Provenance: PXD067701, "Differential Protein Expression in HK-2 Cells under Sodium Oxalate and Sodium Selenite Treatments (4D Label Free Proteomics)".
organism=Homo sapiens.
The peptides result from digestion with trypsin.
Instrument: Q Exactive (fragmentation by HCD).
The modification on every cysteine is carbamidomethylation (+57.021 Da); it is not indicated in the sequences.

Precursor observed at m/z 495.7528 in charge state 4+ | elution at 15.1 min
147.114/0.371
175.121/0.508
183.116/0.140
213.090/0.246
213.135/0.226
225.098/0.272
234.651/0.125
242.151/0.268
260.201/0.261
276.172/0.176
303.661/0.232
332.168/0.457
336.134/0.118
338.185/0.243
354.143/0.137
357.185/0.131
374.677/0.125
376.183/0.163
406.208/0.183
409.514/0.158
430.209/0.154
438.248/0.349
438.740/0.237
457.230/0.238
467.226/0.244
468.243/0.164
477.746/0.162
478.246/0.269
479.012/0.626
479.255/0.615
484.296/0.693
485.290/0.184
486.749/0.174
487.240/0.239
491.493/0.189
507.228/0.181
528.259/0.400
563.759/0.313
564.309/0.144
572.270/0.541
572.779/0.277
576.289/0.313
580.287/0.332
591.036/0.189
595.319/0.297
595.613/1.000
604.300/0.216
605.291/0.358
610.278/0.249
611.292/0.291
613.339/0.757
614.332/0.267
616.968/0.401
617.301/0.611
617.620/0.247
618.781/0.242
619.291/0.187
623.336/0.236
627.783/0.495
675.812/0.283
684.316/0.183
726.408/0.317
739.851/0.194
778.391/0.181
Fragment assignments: y1+ = 147.114; y2+ = 260.201; y4+ = 484.296; y6+ = 726.408; y14+++ = 580.287; b2+ = 242.151; b3+ = 357.185; b5+ = 613.339; b9++ = 563.759; b10++ = 627.783; b11++ = 684.316; y10-NH3++ = 611.292; b4-NH3+ = 468.243; b5-H2O+ = 595.319; b10-H2O++ = 618.781; b11-NH3++ = 675.812; b12-H2O++ = 739.851; precursor-NH3++++ = 491.493; ESH-H2O internal = 336.134; SHL internal = 338.185; ESH internal = 354.143
Candidate: LQDKQEHCSQLESHLK
Probability: 99%
Modifications: only the fixed ones; Molecular formula: C82H134N26O29S; Error: +14.6 ppm; Bonds covered: 9 of 15; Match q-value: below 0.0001